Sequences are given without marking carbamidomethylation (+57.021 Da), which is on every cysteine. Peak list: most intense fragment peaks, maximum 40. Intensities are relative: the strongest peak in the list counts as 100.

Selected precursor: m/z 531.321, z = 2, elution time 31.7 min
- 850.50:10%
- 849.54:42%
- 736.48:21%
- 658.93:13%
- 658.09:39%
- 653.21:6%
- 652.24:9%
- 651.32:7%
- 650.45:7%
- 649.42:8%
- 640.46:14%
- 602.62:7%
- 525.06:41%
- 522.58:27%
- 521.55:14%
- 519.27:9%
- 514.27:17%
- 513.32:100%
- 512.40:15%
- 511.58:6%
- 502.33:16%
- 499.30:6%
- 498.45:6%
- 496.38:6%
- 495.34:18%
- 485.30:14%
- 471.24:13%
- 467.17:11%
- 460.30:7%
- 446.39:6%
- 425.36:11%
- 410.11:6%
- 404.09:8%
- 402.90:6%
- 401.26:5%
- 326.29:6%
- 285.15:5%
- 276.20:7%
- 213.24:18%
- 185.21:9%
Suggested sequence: VLISFGNAIK (prob. 0.90)
Theoretical neutral mass: 1060.6281 Da
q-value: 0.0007
Source protein: Globin B2 (GLNB2, A0A1K0FUK6)
Protein positions: 68-77
Annotated peaks:
* 185.21 = a2
* 213.24 = b2
* 326.29 = b3
* 425.36 = y8²⁺
* 485.30 = y5-NH3
* 502.33 = y5
* 522.58 = prec-H2O²⁺
* 649.42 = y6
* 736.48 = y7
* 849.54 = y8
* 850.50 = y8 isotope

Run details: The sample was taken from Equus caballus. Digested with trypsin. Measured on Orbitrap Fusion. Fragments were measured at unit resolution, so match them within 0.5 m/z.